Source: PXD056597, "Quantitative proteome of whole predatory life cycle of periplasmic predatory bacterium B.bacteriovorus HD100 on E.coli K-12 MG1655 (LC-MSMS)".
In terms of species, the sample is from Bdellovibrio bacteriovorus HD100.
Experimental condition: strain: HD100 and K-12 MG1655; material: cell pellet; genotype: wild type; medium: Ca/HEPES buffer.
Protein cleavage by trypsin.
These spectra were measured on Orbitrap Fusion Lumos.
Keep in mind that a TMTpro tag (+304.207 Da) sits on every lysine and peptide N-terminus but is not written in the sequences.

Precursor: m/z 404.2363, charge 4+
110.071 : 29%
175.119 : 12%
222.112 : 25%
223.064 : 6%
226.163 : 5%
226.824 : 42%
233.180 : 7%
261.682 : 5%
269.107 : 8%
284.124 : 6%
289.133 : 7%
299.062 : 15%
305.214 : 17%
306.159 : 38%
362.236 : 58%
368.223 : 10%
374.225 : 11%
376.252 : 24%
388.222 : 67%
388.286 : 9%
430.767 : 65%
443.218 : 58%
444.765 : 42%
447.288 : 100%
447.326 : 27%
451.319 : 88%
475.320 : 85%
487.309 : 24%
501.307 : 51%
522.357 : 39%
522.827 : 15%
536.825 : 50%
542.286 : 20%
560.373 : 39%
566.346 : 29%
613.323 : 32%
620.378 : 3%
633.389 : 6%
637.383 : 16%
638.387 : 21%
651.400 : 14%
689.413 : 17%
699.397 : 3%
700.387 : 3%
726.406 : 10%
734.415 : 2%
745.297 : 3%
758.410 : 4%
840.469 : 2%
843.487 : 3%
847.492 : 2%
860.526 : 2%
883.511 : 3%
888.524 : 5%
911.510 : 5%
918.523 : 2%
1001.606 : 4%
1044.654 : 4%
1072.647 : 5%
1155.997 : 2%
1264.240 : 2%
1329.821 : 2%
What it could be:
1. GREQILAVHMR, probability 99%
PTMs: only the fixed ones
Monoisotopic mass: 1612.9156 Da
Explained intensity: 41%
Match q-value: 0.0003
Species: Bdellovibrio bacteriovorus
Order taken from the database: R2-Q4
Matched peaks:
m/z 110.071: immonium H
m/z 175.119: y1
m/z 222.112: y3^2
m/z 289.133: y2-17
m/z 305.214: whole tag
m/z 306.159: y2
m/z 362.236: b1
m/z 388.222: b4^2
m/z 443.218: y3
m/z 444.765: b5^2
m/z 501.307: b6^2
m/z 536.825: b7^2
m/z 542.286: y4
m/z 613.323: y5
m/z 726.406: y6
m/z 758.410: b4-17
m/z 860.526: a5
m/z 888.524: b5
m/z 1001.606: b6
m/z 1044.654: a7
m/z 1072.647: b7